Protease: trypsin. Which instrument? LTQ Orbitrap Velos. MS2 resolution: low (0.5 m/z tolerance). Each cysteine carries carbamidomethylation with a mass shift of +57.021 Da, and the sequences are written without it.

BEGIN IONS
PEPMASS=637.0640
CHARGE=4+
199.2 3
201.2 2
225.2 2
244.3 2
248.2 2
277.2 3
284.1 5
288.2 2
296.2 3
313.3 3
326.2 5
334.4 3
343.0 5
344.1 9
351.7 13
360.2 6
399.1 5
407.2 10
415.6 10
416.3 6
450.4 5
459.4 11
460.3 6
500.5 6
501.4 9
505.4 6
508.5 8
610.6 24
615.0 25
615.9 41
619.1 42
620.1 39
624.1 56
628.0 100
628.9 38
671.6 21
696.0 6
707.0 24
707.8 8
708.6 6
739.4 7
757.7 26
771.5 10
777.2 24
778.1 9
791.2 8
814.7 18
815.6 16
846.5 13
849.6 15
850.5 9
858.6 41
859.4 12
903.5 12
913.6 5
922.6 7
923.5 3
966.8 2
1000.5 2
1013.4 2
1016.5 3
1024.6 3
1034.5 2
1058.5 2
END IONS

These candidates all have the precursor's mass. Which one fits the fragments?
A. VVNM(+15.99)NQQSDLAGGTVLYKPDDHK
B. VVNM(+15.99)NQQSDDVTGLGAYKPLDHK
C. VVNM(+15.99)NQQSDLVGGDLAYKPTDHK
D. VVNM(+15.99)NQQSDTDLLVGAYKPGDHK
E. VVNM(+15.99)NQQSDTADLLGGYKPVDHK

E, namely VVNM(+15.99)NQQSDTADLLGGYKPVDHK. Matched fragment ions of the b and y series: 16 for A, 14 for B, 15 for C, 15 for D and 20 for E.

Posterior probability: 0.99
What each peak is:
- 199.2: b2
- 284.1: y2
- 296.2: b3-NH3
- 313.3: b3
- 351.7: b6++
- 399.1: y3
- 459.4: b8++
- 671.6: y12++
- 707.0: y13++
- 757.7: y14++
- 849.6: y16-H2O++
- 858.6: y16++
- 922.6: y17++
- 1000.5: y9
- 1024.6: b19++